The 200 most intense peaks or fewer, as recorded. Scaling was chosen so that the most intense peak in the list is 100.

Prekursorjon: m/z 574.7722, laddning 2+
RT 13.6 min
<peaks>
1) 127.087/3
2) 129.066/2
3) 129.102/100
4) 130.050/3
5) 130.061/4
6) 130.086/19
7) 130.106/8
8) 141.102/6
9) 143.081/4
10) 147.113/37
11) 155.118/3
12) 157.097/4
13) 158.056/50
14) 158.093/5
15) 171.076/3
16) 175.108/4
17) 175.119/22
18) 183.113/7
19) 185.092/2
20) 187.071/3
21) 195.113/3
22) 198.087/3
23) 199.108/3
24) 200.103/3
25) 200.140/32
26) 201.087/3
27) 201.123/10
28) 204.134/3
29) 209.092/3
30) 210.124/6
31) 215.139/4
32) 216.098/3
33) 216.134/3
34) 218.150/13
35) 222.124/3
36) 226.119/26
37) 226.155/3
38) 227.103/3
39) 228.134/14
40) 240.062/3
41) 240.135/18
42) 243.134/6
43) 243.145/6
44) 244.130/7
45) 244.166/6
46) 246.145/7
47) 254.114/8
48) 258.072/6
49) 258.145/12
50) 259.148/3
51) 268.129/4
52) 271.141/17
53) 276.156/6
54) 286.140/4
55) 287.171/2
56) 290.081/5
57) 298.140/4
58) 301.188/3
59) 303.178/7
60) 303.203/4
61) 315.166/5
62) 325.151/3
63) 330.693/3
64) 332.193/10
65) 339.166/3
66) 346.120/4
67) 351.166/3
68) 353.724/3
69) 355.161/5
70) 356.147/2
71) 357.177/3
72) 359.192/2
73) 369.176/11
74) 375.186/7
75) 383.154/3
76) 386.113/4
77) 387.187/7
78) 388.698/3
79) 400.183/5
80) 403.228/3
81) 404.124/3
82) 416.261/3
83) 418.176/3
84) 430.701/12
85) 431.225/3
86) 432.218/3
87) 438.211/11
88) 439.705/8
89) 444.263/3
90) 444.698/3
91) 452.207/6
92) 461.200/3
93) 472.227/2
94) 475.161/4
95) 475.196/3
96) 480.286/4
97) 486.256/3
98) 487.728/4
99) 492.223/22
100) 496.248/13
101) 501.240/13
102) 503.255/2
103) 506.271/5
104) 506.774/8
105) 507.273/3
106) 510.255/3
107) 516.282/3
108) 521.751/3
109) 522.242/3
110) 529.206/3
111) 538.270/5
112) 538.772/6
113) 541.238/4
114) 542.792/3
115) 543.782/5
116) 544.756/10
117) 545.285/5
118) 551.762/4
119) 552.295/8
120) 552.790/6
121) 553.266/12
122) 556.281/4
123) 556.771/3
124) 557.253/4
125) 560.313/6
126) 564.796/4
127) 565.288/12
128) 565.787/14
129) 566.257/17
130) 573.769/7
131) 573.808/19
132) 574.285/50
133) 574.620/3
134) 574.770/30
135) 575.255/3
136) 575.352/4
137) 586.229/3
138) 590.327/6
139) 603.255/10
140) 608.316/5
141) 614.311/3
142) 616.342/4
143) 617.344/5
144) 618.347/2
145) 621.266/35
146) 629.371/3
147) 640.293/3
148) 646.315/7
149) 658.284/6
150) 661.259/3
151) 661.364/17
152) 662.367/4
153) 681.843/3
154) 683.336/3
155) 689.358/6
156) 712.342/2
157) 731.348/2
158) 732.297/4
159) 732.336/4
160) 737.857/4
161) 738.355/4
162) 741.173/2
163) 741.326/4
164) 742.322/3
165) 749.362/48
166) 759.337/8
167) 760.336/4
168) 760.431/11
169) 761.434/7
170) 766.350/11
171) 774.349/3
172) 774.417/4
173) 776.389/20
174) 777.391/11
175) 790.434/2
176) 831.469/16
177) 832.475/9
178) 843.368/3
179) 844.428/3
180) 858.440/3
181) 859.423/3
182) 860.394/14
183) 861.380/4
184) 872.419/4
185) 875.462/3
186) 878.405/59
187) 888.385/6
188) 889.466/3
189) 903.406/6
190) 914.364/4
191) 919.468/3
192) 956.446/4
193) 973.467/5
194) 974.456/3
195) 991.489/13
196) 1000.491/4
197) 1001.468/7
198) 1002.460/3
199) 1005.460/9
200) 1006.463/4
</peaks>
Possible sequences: {"[Carbamyl]-NIEKEC[Carbamidomethyl]NAK": 0.99}
PTMs: carbamylation on the N-terminus and carbamidomethylation on C6
Formula: C45H77N15O18S
Mass error: +0.6 ppm
Backbone bonds with an ion: 8 of 8
Explained peaks: 129.102 y1-H2O, 130.061 a1, 130.086 y1-NH3, 147.113 y1, 158.056 b1, 200.140 y2-H2O, 201.123 y2-NH3, 215.139 internal IE-CO, 218.150 y2, 240.135 internal EK-H2O, 243.134 internal IE, 243.145 a2, 254.114 b2-NH3, 258.145 internal EK, 259.148 internal EK iso1, 271.141 b2, 290.081 internal EC[Carbamidomethyl], 315.166 y3-NH3, 332.193 y3, 346.120 internal C[Carbamidomethyl]NA, 369.176 internal EKE-H2O, 375.186 y6^2+, 383.154 b3-NH3, 386.113 internal EC[Carbamidomethyl]N-H2O, 387.187 internal EKE, 400.183 b3, 404.124 internal EC[Carbamidomethyl]N, 418.176 internal KEC[Carbamidomethyl], 430.701 y7-H2O^2+, 439.705 y7^2+, 475.161 internal EC[Carbamidomethyl]NA, 475.196 y4-NH3, 492.223 y4, 496.248 y8^2+, 566.257 precursor-NH3^2+, 574.770 precursor^2+, 603.255 y5-H2O, 621.266 y5, 640.293 b5-NH3, 731.348 y6-H2O, 732.336 y6-NH3, 749.362 y6, 860.394 y7-H2O, 861.380 y7-NH3, 878.405 y7, 914.364 b7-NH3, 974.456 y8-NH3, 991.489 y8

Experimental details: Sample source (organism): Homo sapiens. Recorded for this sample: clinical group: histologically normal; time: adult; material: natural killer cells; extract: basic reversed-phase peptide fractionation; method: basic reversed-phase fractionation, LTQ Orbitrap Elite; fraction: 06. Enzyme used for proteolysis: trypsin. Fragmentation mode: HCD.